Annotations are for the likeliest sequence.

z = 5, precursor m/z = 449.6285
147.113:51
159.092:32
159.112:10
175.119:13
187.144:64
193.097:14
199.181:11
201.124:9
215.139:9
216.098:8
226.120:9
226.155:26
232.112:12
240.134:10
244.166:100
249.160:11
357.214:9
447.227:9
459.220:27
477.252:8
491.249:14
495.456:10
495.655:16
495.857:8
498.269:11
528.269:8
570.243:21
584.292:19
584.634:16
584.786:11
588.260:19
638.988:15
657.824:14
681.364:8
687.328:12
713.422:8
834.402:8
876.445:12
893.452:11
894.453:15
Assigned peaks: 147.113 -> y1, 159.092 -> Imm-W, 226.155 -> y2-H2O, 244.166 -> y2, 459.220 -> internal-SQKD, 491.249 -> b9++, 584.292 -> b10++, 657.824 -> b11++, 681.364 -> b7
Peptide call: GSGTKHLHYWFVESQKDPK
Confidence: 90%
Monoisotopic mass: 2243.1124 Da
Protein: Carboxypeptidase (CTSA, F6QJ78)
Species: Equus caballus
Observed mass: 2243.106 Da
Residues whose order the peaks leave open: G1-L7, H8-Y9, V12-D17

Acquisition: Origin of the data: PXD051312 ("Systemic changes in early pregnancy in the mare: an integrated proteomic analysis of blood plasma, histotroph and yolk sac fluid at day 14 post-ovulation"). Source species: Equus caballus. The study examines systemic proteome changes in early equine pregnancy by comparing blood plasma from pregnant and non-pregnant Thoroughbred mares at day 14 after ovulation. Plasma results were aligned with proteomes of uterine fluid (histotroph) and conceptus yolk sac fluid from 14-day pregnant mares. Enzyme used for proteolysis: trypsin. Fragmentation was carried out by HCD.